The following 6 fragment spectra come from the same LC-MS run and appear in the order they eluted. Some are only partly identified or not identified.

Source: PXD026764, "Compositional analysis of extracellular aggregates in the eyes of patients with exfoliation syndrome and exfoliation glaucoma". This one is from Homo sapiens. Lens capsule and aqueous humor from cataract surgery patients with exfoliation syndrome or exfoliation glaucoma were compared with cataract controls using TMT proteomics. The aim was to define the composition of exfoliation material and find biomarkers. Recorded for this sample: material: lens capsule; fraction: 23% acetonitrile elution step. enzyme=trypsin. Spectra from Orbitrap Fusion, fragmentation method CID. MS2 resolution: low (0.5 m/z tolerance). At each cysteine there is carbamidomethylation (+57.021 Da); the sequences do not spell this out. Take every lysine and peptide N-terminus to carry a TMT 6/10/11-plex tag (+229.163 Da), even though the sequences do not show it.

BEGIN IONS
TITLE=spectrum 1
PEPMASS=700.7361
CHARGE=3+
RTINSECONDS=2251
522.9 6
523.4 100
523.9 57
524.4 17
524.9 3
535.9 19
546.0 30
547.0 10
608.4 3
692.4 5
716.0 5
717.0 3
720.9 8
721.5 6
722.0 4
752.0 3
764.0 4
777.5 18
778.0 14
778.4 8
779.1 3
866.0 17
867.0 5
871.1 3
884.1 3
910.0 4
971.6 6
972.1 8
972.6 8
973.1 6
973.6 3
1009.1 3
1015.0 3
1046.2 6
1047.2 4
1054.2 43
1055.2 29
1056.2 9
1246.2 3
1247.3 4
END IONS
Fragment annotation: none made
Interpretation: unknown
Neutral mass: 2099.186 Da

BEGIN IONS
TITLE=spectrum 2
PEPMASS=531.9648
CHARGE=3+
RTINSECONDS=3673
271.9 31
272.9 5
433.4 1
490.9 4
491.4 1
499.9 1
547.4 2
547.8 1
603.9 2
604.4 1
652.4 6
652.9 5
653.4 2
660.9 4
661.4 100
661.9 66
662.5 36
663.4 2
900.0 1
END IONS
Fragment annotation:
| m/z | ion |
|---|---|
| 271.9 | y2 +PR |
| 490.9 | b7++ |
| 547.4 | b8++ +L |
| 603.9 | b9++ +L |
| 661.4 | b10++ +D |
| 652.4 | b10-H2O++ |
Interpretation: LHTLGDN[+0.9840]LLDPR (0.80)
Neutral mass: 1592.873 Da

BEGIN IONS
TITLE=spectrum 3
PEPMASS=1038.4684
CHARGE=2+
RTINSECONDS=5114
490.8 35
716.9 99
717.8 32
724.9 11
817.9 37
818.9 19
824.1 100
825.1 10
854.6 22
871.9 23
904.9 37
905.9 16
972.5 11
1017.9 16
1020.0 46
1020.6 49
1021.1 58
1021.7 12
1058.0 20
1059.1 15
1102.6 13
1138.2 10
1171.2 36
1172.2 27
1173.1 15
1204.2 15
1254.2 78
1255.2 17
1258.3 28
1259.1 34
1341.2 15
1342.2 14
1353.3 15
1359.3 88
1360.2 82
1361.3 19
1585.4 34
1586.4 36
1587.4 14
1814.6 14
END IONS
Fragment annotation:
| m/z | ion |
|---|---|
| 490.8 | y4 |
| 716.9 | y6 +PE |
| 817.9 | y7 +T |
| 904.9 | y8 +S |
| 1204.2 | y10 +WL |
| 871.9 | b5 |
| 1058.0 | b6 +W |
| 1171.2 | b7 +L |
| 1258.3 | b8 +S |
| 1359.3 | b9 +T |
| 1585.4 | b11 +PE |
| 1341.2 | b9-H2O |
| 717.8 | y6 isotope |
| 818.9 | y7 isotope |
| 905.9 | y8 isotope |
| 1059.1 | b6 isotope |
| 1172.2 | b7 isotope |
| 1360.2 | b9 isotope |
| 1586.4 | b11 isotope |
Interpretation: NDYSYWLSTPEPMPM[+15.9949] (0.25); NDYSYWLSTPEPM[+15.9949]PM (0.20); NDYSYWLSTPEP[+15.9949]MPM (0.05); NDYSYWLSTPEPMP[+15.9949]M (0.05)
The doubt is over which residue is modified.
Neutral mass: 2074.922 Da

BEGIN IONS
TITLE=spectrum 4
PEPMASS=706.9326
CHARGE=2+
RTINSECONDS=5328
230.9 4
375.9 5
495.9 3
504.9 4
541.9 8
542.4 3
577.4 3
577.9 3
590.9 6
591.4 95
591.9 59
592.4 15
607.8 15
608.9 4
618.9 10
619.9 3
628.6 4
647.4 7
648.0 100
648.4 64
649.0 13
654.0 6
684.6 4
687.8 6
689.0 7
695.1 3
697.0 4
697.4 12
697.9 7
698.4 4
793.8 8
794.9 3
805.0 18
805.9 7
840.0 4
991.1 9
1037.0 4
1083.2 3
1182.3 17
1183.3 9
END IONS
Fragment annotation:
| m/z | ion |
|---|---|
| 697.9 | parent-H2O++ |
Interpretation: VIIVDAENVLV (0.50)
Neutral mass: 1411.851 Da

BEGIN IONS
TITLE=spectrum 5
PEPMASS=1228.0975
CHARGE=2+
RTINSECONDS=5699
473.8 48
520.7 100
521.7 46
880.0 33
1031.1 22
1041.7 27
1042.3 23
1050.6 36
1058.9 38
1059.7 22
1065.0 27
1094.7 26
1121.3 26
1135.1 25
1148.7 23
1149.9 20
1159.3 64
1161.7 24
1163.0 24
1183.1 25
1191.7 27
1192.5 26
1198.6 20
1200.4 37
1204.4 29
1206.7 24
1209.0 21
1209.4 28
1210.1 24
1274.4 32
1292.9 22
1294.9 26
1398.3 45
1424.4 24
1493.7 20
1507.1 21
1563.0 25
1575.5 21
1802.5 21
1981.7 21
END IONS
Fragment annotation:
| m/z | ion |
|---|---|
| 880.0 | y7 |
| 1398.3 | y11 |
| 1981.7 | y16 |
| 473.8 | b2 +ED |
| 1204.4 | b8 |
| 1575.5 | b11 +LEE |
| 1802.5 | b13 +LN |
| 1121.3 | y9-NH3 |
Interpretation: EDFATTYFLEELNLSYN[+0.9840]R (0.20); EDFATTYFLEELN[+0.9840]LSYNR (0.05)
The doubt is over which residue is modified.
Neutral mass: 2454.180 Da

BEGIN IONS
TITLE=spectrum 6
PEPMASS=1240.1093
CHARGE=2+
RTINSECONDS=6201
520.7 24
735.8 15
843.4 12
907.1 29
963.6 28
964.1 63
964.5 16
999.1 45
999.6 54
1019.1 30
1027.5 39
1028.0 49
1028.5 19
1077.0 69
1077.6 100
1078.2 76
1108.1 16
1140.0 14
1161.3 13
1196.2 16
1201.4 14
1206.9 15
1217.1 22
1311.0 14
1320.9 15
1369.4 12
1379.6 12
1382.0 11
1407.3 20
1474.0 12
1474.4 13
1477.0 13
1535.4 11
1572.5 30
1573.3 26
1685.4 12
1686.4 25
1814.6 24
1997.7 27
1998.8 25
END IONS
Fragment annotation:
| m/z | ion |
|---|---|
| 907.1 | y9 |
| 1196.2 | b8 |
| 1572.5 | b11 +NYV |
| 1685.4 | b12 +L |
| 1997.7 | b15 +QLA |
| 1573.3 | b11 isotope |
| 1998.8 | b15 isotope |
Interpretation: YETLEEDSNYVLQLAGVGSY (0.90)
Explained intensity: 15%
Backbone bonds with an ion: 4 of 19
Organism: Homo sapiens
Neutral mass: 2478.204 Da